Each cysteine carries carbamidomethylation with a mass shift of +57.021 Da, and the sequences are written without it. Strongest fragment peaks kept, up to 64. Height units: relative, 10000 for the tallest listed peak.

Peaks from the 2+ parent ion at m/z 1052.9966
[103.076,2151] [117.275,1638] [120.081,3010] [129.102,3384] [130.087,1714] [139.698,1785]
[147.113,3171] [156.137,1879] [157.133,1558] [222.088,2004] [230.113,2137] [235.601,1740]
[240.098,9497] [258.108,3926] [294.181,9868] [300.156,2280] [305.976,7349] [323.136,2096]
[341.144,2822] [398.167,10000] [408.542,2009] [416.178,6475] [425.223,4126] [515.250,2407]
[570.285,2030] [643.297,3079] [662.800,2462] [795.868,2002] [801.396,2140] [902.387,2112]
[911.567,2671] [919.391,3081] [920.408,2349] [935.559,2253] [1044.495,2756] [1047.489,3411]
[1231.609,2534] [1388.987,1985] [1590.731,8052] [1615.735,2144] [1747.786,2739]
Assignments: 120.08 imm. F, 129.10 y1-H2O, 130.09 y1-NH3, 147.11 y1, 230.11 a2, 240.10 b2-H2O, 258.11 b2, 294.18 y2, 341.14 b3-H2O, 398.17 b4-H2O, 416.18 b4, 425.22 y3, 515.25 b5, 643.30 y5, 795.87 y13++, 902.39 y7-NH3, 919.39 y7, 1044.50 parent-NH3++, 1047.49 y8, 1231.61 y10, 1590.73 y13
Peptide candidates: {"[+42.0106]-NTTGVTEEALKEFSMMFK": "probable"}
Theoretical neutral mass: 2103.9857 Da | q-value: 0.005 | Protein: Spectrin alpha chain, non-erythrocytic 1 (SPTAN1, Q13813) | Location: 2316-2333 | Species: Homo sapiens

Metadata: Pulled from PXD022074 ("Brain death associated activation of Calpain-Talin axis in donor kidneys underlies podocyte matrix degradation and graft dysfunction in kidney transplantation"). The sample comes from Homo sapiens. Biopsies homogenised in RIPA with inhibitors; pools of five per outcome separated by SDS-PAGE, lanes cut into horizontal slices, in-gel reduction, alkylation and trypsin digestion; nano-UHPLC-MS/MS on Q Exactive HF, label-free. Sample details: run type: fraction series; material: kidney cortex biopsy, pooled; fraction: gel slice 04. Digest: trypsin. Analysis was carried out on Q Exactive HF.